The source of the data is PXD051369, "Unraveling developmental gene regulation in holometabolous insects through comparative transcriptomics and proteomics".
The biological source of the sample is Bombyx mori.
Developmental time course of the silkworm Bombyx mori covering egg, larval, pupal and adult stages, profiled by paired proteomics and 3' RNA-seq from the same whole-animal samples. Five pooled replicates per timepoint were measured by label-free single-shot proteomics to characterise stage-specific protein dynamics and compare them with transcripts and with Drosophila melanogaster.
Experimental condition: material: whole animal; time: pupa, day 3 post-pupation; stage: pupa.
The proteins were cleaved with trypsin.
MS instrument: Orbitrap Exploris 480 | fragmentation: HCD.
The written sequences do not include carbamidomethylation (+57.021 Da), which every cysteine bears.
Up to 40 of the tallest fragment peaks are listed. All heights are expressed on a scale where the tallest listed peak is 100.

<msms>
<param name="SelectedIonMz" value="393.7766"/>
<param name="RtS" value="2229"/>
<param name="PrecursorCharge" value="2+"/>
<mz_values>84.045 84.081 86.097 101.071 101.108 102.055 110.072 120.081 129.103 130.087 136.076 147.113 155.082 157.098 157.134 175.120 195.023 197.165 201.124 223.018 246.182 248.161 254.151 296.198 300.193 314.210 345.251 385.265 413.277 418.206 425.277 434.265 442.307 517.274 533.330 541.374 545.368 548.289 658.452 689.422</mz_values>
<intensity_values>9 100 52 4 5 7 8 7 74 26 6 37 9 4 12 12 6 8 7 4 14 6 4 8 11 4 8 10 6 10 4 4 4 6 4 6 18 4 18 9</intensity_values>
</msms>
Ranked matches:
* KLTVVVK (99%)
Mods: none
Elemental formula: C37H71N9O9
Bonds covered: 5 of 6
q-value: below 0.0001
Measured neutral mass: 785.539 Da
Residues whose order the peaks leave open: T3-V4
Fragment ions: 84.081 [imm. K-NH3]; 86.097 [imm. L/I]; 101.108 [a1]; 129.103 [y1-H2O]; 130.087 [y1-NH3]; 147.113 [y1]; 246.182 [y2]; 296.198 [internal LTV-H2O]; 300.193 [internal TVV]; 314.210 [internal LTV]; 345.251 [y3]; 385.265 [prec-NH3++]; 413.277 [internal LTVV]; 425.277 [b4-NH3]; 442.307 [b4]; 541.374 [b5]; 545.368 [y5]; 658.452 [y6]